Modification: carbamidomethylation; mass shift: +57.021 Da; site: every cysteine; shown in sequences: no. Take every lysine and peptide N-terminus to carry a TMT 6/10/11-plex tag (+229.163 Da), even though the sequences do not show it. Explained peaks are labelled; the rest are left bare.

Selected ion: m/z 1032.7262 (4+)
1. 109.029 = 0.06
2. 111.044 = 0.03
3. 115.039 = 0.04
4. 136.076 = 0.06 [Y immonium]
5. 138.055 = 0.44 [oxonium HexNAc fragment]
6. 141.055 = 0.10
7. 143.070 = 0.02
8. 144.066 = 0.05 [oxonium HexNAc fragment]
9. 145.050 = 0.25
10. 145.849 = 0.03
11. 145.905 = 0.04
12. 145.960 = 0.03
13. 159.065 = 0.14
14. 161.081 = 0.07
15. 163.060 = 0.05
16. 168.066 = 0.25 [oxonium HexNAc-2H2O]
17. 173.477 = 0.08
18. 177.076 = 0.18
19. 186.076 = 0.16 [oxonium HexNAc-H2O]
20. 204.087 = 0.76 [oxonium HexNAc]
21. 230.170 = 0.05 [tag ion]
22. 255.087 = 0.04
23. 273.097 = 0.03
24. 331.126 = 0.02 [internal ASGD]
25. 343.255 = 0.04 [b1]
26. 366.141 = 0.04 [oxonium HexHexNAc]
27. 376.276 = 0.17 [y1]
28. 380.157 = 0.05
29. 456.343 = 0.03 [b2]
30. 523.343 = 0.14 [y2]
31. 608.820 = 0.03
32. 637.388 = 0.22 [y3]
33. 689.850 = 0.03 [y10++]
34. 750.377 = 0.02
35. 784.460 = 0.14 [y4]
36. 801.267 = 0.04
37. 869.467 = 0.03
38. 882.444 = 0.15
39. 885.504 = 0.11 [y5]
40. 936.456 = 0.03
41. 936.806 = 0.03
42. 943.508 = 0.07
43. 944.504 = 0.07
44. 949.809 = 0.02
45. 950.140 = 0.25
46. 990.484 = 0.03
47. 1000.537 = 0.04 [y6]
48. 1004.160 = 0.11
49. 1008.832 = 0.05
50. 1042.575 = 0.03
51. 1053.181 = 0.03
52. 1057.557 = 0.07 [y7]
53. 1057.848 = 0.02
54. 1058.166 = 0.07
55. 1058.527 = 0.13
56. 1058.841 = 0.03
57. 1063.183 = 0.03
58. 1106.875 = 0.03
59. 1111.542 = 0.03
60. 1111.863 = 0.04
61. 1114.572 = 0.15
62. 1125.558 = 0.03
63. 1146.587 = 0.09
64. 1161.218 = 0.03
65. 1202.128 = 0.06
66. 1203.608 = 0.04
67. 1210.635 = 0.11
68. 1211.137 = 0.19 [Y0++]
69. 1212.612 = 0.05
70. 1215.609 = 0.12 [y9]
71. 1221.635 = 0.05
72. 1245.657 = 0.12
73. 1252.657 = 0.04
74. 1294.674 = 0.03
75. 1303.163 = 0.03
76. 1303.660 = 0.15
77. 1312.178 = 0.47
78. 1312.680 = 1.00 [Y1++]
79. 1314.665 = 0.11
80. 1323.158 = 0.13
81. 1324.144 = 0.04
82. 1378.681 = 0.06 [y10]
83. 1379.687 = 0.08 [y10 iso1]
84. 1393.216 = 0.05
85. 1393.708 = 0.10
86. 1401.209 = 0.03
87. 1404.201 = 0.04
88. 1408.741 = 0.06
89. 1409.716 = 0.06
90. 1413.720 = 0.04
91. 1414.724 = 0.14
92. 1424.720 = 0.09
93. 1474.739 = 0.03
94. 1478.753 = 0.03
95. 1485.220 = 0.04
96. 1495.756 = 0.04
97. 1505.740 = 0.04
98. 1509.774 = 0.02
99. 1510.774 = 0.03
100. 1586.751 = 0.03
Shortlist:
1) LLGN(HexNAc6Hex3)TTDVYASGDTFNFK selected as M+2 - probable, 90%
PTMs: an N-glycan of composition HexNAc6Hex3 on N4; Formula: C170[13C]8H279N29[15N]2O79; Backbone bonds with an ion: 11 of 17; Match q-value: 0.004; Observed mass: 4126.876 Da (M+2 peak); Stretches of unproven order: G3-V8, A10-S11

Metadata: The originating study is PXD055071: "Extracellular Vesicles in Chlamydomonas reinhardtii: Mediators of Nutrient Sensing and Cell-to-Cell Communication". Sample from Chlamydomonas reinhardtii. Sample conditions: material: extracellular vesicles from culture medium. Enzyme used for proteolysis: trypsin. The instrument was Orbitrap Fusion, and the fragmentation method was HCD.